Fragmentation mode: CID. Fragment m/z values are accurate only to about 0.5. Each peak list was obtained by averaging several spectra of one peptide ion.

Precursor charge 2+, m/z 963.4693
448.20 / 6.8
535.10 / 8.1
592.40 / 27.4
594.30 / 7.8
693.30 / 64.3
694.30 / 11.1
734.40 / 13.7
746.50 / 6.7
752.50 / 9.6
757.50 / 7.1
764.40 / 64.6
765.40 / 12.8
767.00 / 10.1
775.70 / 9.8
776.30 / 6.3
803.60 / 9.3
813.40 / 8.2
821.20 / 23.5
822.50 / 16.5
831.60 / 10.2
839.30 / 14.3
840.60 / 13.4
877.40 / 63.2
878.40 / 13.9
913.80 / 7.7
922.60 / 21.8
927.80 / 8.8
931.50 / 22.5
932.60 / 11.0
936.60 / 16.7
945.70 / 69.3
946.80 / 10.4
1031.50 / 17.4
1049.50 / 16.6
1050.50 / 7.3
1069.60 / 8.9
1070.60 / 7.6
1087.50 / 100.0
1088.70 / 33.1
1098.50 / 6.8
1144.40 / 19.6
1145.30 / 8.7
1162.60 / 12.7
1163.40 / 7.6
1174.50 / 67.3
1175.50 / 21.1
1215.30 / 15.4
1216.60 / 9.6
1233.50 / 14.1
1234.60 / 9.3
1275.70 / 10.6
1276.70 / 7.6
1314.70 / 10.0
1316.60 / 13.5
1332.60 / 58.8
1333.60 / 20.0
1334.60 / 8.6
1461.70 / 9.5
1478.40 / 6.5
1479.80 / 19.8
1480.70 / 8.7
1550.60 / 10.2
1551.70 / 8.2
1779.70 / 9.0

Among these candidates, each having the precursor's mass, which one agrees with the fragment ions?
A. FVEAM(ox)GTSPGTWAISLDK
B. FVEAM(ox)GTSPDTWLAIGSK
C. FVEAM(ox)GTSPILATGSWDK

Option: C; peptide: FVEAM(ox)GTSPILATGSWDK. Matched b and y ions by option: 14 for A, 13 for B and 24 for C.

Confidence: 0.99
Fragment ions: y10 = 1087.50, y11 = 1174.50, y7 = 764.40, y6 = 693.30, y8 = 877.40, y13 = 1332.60, y10 isotope = 1088.70, y5 = 592.40, b8-H2O = 821.20, y11 isotope = 1175.50, y13 isotope = 1333.60, y14 = 1479.80, b11-H2O = 1144.40, b10-H2O = 1031.50, b9 = 936.60, b10 = 1049.50, b8 = 839.30, b12 = 1233.50, y8 isotope = 878.40, b7-H2O = 734.40, b13-H2O = 1316.60, y16^2 = 840.60, y7 isotope = 765.40, b11 = 1162.60, y6 isotope = 694.30, y12 = 1275.70, y15 = 1550.60, y15-H2O^2 = 767.00, y13-H2O = 1314.70, b7 = 752.50, b12 isotope = 1234.60, b17 = 1779.70, y10-H2O = 1069.60, b11-H2O isotope = 1145.30, y14 isotope = 1480.70, y15 isotope = 1551.70, y4 = 535.10, b5 = 594.30, y12 isotope = 1276.70, b11 isotope = 1163.40, b10 isotope = 1050.50, y3 = 448.20, y7-H2O = 746.50, y15^2 = 776.30